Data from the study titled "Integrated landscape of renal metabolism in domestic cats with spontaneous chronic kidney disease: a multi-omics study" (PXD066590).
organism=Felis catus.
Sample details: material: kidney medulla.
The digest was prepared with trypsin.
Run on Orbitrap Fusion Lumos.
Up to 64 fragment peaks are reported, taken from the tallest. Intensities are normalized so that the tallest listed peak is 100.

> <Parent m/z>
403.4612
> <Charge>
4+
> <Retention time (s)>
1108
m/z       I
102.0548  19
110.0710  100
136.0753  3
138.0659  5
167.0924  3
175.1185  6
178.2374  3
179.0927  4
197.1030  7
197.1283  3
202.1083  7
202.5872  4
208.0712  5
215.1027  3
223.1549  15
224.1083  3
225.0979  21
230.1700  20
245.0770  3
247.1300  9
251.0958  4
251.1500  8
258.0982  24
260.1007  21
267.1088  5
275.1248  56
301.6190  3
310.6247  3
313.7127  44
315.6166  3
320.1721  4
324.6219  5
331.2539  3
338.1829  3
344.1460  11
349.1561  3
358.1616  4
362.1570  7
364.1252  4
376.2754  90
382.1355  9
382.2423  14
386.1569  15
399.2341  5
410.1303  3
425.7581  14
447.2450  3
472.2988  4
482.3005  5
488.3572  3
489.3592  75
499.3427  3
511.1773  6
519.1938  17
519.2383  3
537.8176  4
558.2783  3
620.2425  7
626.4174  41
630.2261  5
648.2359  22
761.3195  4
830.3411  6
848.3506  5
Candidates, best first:
1) HHEDEISHHIK(tmt): almost certain
Formula: C67[13C]4H108N21[15N]O21
Calculated mass: 1609.8164 Da
Bonds covered: 9 of 10
Annotation: y1 +K(tmt) (376.2754); y2 +I (489.3592); y3 +H (626.4174); y3 2+ (313.7127); y4 2+ +H (382.2423); y5 2+ +S (425.7581); y6 2+ +I (482.3005); b2 +HH (275.1248); b2 2+ (138.0659); b3 2+ +E (202.5872); b4 +D (519.1938); b4 2+ (260.1007); b5 +E (648.2359); b5 2+ (324.6219); b6 +I (761.3195); b7 +S (848.3506); y7-H2O 2+ (537.8176); b3-H2O (386.1569); b4-H2O 2+ (251.0958); b5-H2O (630.2261); b5-H2O 2+ (315.6166); b7-H2O (830.3411); a2 (247.1300); a5 (620.2425); internal SH-CO (197.1030); internal HI-CO (223.1549); internal SH (225.0979); internal ED (245.0770); internal HI (251.1500); internal HE (267.1088); internal ISH-H2O (320.1721); internal ISH (338.1829); internal SHH-H2O (344.1460); internal DEI (358.1616); internal SHH (362.1570); internal HED-H2O (364.1252); internal HED (382.1355); internal HEDE (511.1773); Imm-E (102.0548); Imm-H (110.0710); cleaved tag (230.1700)